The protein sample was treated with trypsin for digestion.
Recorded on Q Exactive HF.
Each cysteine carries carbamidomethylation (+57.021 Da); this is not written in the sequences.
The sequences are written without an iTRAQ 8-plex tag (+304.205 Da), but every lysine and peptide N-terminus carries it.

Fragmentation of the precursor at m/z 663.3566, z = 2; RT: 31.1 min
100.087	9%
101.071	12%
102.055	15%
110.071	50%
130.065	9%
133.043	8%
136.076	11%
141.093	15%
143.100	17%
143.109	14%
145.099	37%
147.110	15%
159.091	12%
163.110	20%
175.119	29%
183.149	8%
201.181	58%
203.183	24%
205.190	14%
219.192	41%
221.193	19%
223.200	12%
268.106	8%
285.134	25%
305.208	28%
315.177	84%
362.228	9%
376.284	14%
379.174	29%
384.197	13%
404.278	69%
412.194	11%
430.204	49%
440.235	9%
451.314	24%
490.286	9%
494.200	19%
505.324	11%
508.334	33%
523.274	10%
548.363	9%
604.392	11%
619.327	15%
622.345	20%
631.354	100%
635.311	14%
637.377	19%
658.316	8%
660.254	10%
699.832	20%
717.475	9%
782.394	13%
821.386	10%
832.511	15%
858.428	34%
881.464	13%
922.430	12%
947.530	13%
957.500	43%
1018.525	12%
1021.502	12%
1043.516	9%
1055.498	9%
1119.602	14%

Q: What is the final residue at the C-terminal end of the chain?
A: Arginine (R).

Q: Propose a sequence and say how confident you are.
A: VTVLDN(deam)GM(ox)R (almost certain, 99%)

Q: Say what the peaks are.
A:
* 175.119 = y1
* 315.177 = y3-CH4SO
* 376.284 = a1
* 379.174 = y3
* 404.278 = b1
* 430.204 = y4-CH4SO
* 494.200 = y4
* 505.324 = b2
* 604.392 = b3
* 631.354 = p-CH4SO(2+)
* 658.316 = y6-CH4SO
* 717.475 = b4
* 821.386 = y7
* 832.511 = b5
* 858.428 = y8-CH4SO
* 922.430 = y8
* 947.530 = b6

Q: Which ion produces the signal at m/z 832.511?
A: At m/z 832.511: b5, corresponding to the first 5 residues (VTVLD), charge 1+.